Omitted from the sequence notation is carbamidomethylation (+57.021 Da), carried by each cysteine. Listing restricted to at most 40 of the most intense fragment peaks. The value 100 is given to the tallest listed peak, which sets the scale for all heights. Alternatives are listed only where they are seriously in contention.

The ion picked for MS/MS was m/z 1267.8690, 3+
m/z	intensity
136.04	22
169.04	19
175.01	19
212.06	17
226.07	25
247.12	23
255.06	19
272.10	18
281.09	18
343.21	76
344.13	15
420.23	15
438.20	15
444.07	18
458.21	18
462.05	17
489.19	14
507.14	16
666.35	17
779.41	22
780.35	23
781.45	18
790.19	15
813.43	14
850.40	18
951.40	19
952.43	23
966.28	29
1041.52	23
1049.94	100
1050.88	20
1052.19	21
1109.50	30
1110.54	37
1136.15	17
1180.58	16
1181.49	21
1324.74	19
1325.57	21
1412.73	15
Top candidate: FVAYDDDDEEENYVPAGPNSYSGSAGTTAGTYDAPR (90%)
Chemical formula: C163H229N41O65; Theoretical neutral mass: 3800.5874 Da; Cleavages seen: 12 of 35; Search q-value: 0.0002; Residues the ladder does not order: F1-V2, A3-V14, P15-S22, G23-S24, G26-T27, G30-Y32
What each peak is: 1049.94 y22^2, 343.21 y3, 1109.50 y11, 247.12 b2, 779.41 y7, 136.04 imm Y, 1181.49 b10-H2O, 175.01 y1, 1324.74 y14, 951.40 y9, 850.40 y8, 272.10 y2, 458.21 y4, 1180.58 y12

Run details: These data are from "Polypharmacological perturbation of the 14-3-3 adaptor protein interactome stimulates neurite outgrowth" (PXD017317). The sample material stems from Rattus norvegicus. Experimental condition: material: cortical neuron lysate; time: 7 days in vitro; extract: GST-14-3-3 epsilon pull-down. The protease used was trypsin. The mass spectrometer used for acquisition was Orbitrap Fusion. Expect fragment mass errors of up to 0.5 m/z.